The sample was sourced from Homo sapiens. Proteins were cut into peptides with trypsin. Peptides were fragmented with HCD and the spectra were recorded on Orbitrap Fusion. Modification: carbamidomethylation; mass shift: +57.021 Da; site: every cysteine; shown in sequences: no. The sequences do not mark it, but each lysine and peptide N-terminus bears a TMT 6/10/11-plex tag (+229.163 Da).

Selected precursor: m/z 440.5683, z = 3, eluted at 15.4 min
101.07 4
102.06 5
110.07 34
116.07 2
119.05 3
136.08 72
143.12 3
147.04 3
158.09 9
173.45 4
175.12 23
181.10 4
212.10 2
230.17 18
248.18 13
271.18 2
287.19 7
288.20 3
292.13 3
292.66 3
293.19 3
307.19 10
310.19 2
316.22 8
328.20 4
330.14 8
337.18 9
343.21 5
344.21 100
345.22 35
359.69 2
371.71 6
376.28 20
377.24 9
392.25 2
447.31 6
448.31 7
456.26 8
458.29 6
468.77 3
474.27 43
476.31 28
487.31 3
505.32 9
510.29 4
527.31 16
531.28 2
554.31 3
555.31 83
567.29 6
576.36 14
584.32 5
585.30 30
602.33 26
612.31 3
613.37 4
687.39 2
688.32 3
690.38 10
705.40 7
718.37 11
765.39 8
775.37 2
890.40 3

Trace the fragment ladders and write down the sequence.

A precursor at m/z 440.5683 with charge 3+ means a neutral mass of 1318.683 Da.

y series from the C-terminal end, starting value H2O + H+ (19.018):
y1 175.12: +156.10 = R
y2 288.20: +113.08 = L/I
y3 345.22: +57.02 = G
y4 474.27: +129.05 = E
y5 602.33: +128.06 = Q
y6 765.39: +163.06 = Y
Step from the last y ion to MH+: 554.30 = a gap of unknown composition

b series, reading in from the N-terminus, initial value a proton (1.007):
b1 287.19: +286.18 = G with the terminal +229.16
b2 344.21: +57.02 = G
b4 555.31: +211.10 = a gap (could be N + P, in either order)
b5 718.37: +163.06 = Y

Together the steps give GG<211.10>YQEGLR, with each open stretch written as its mass. Read L as L or I.

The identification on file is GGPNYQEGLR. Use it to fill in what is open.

- PN: calculated 211.096, observed 211.10
Its calculated mass is 1318.683 Da, and the precursor gives 1318.683.

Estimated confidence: high, 99%
Fragment assignments: 175.12 (y1); 288.20 (y2); 345.22 (y3); 474.27 (y4); 602.33 (y5); 765.39 (y6); 287.19 (b1); 344.21 (b2); 555.31 (b4); 718.37 (b5); 158.09 (y1-NH3); 271.18 (y2-NH3); 328.20 (y3-NH3); 456.26 (y4-H2O); 584.32 (y5-H2O); 585.30 (y5-NH3); 292.66 (y5-H2O²⁺); 316.22 (a2); 527.31 (a4); 690.38 (a5); 212.10 (internal PN); 292.13 (internal YQ); 101.07 (imm(Q)); 102.06 (imm(E)); 136.08 (imm(Y)); 230.17 (cleaved tag)